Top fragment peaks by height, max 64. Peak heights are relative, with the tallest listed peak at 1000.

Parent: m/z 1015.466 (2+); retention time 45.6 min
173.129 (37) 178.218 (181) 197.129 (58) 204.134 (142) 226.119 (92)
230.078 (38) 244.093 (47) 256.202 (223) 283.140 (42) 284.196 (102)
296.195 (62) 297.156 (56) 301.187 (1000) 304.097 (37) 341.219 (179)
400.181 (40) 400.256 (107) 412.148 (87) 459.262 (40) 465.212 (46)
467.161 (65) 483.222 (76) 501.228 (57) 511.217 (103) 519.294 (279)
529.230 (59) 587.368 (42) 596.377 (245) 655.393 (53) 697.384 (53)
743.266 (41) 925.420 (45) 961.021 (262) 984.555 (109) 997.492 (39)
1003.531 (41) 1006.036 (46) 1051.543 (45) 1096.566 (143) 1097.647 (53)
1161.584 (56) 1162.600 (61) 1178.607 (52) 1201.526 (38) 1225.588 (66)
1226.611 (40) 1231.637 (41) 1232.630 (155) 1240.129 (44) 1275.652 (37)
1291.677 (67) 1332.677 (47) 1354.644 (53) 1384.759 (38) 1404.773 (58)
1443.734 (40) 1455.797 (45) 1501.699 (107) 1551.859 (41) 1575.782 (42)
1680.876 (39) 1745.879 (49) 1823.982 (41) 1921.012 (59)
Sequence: EAGDGVFEC(+71.04)EYYPVVPGK, tentative
Fragment assignments:
- y2, 204.13
- y3, 301.19
- y4, 400.26
- y6, 596.38
- y9, 1051.54
- y10, 1225.59
- y11, 1354.64
- y12, 1501.70
- b6, 529.23
- b5-H2O, 412.15
- b6-H2O, 511.22
- a6, 501.23
- int(GDG), 230.08
- int(AGD), 244.09
- int(PVV), 296.20
- int(YPVV), 459.26
- int(C(+71.04)EY), 467.16

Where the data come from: Taxonomy: Homo sapiens. Sample conditions: strain: HEK-293T; material: cells; genotype: Flag empty vector; treatment: anti-Flag immunoprecipitation; time: 48 h after transfection; extract: Flag M2-agarose pull-down, SDS-PAGE. Peptides were produced with trypsin as the protease. Spectra were recorded on Orbitrap Fusion Lumos using HCD fragmentation.